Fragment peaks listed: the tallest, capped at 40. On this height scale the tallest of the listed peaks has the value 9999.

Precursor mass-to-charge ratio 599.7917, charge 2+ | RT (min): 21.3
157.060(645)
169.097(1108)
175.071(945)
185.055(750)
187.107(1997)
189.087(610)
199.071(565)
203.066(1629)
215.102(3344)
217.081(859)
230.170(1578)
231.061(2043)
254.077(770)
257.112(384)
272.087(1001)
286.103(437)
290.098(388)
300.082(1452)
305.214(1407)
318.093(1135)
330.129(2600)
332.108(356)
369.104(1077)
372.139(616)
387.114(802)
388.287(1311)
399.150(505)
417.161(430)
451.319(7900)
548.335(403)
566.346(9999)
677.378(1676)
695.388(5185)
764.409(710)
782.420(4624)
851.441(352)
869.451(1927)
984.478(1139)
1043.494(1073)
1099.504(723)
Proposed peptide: VDDSSEDK(+304.21) 99%
Formula: C42[13C]7H80N10[15N]2O22; Monoisotopic mass: 1197.5686 Da; Precursor error: +0.2 ppm; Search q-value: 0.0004; Source protein: Alanine--tRNA ligase, cytoplasmic (Aars1, Q8BGQ7); Location: 551-558; Precursor neutral mass: 1197.569 Da; Residues the ladder does not order: none
Ions assigned:
| m/z | ion |
|---|---|
| 451.319 | y1 |
| 566.346 | y2 |
| 695.388 | y3 |
| 782.420 | y4 |
| 869.451 | y5 |
| 984.478 | y6 |
| 1099.504 | y7 |
| 215.102 | b2 |
| 330.129 | b3 |
| 417.161 | b4 |
| 548.335 | y2-H2O |
| 677.378 | y3-H2O |
| 764.409 | y4-H2O |
| 851.441 | y5-H2O |
| 399.150 | b4-H2O |
| 187.107 | a2 |
| 157.060 | internal-SS-H2O |
| 175.071 | internal-SS |
| 185.055 | internal-DS-H2O |
| 189.087 | internal-SE-CO |
| 199.071 | internal-SE-H2O |
| 203.066 | internal-DS |
| 217.081 | internal-SE |
| 231.061 | internal-DD |
| 272.087 | internal-DSS-H2O |
| 290.098 | internal-DSS |
| 300.082 | internal-DDS-H2O |
| 318.093 | internal-DDS |
| 332.108 | internal-SED |
| 305.214 | tag ion |

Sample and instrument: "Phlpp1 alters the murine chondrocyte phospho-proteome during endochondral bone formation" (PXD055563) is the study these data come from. The sample analysed here came from Mus musculus. The protein sample was treated with trypsin for digestion. For these measurements the instrument was Orbitrap Fusion Lumos.